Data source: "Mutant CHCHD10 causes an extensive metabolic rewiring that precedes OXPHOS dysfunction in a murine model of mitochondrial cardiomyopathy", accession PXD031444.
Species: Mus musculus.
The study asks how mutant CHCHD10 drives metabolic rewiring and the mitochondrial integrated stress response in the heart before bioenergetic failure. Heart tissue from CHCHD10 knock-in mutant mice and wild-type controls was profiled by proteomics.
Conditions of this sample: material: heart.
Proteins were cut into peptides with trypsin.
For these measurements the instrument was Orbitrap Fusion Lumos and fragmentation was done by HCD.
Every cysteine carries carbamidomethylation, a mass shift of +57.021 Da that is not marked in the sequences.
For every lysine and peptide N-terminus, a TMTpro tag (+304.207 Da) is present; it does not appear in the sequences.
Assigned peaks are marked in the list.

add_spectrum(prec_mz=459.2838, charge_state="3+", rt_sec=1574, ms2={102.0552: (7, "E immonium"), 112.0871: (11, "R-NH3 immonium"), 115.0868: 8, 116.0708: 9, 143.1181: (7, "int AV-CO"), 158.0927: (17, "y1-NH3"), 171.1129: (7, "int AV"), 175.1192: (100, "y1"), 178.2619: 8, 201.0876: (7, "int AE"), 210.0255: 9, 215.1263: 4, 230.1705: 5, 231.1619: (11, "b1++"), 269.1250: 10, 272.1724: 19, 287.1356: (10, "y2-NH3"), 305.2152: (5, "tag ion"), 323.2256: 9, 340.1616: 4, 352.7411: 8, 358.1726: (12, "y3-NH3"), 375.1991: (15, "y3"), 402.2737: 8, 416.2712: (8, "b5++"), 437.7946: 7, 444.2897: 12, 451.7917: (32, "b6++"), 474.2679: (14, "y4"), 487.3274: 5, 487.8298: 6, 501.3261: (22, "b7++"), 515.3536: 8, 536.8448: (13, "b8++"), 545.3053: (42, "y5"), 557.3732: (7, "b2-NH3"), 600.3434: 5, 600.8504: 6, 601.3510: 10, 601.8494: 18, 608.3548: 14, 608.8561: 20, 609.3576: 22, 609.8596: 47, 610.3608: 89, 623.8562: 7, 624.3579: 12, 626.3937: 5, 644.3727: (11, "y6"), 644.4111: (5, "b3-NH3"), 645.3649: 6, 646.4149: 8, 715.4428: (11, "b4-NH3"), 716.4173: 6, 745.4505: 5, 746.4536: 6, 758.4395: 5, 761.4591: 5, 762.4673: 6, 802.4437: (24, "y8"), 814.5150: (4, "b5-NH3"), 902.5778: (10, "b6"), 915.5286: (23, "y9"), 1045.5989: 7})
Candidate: RISAVAVAER
How sure: 0.99
Calculated mass: 1374.8268 Da | Mass error: +2.0 ppm | Protein match: ATP-dependent RNA helicase A (Dhx9, O70133) | Protein positions: 449-458 | Taxon: Mus musculus | Stretches of unproven order: S3-A4